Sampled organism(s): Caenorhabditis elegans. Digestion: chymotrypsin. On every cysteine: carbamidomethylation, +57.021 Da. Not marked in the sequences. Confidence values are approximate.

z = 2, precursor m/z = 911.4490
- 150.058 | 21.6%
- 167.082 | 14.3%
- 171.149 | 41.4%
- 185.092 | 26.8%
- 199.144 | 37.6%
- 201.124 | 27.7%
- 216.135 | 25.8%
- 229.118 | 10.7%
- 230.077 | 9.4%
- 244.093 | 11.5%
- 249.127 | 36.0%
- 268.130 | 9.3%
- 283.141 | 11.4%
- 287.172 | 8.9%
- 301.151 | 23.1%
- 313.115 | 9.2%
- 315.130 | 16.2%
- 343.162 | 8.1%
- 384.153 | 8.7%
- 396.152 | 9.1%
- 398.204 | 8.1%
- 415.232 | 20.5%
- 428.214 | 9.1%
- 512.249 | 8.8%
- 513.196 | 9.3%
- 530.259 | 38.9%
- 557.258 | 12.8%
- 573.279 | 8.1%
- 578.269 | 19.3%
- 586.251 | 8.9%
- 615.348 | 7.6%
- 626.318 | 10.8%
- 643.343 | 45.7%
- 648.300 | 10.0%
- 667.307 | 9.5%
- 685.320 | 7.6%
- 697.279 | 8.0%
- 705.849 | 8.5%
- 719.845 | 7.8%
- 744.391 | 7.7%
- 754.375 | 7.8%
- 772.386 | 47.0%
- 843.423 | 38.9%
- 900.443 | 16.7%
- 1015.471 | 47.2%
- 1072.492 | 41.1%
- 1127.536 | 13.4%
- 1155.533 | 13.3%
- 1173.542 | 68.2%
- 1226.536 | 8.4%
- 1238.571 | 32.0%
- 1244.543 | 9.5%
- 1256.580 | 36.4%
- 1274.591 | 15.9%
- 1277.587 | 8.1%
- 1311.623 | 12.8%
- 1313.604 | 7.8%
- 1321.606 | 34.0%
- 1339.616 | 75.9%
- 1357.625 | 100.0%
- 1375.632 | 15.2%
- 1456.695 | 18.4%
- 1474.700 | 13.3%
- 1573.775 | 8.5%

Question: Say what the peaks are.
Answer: 150.058 = y1; 249.127 = y2; 216.135 = b2; 287.172 = b3; 415.232 = b4; 530.259 = b5; 643.343 = b6; 772.386 = b7; 843.423 = b8; 900.443 = b9; 1015.471 = b10; 1072.492 = b11; 1173.542 = b12; 1274.591 = b13; 1375.632 = b14; 1474.700 = b15; 1573.775 = b16; 398.204 = b4-NH3; 512.249 = b5-H2O; 626.318 = b6-NH3; 754.375 = b7-H2O; 1155.533 = b12-H2O; 578.269 = b12-H2O^2; 1256.580 = b13-H2O; 1357.625 = b14-H2O; 1456.695 = b15-H2O; 615.348 = a6; 744.391 = a7; 171.149 = internal VV-CO; 199.144 = internal VV; 201.124 = internal TV; 229.118 = internal DI; 230.077 = internal GDG; 244.093 = internal QD; 315.130 = internal AQD; 428.214 = internal AQDI

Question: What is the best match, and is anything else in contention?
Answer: SKAQDIEAGDGTTTVVVM
Conf.: 0.99

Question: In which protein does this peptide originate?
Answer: T-complex protein 1 subunit delta (cct-4, P47208), residues 94 to 111.

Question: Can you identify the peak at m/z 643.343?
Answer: Ion: b6. m/z: 643.343. Corresponds to the first 6 residues (SKAQDI), charge 1+.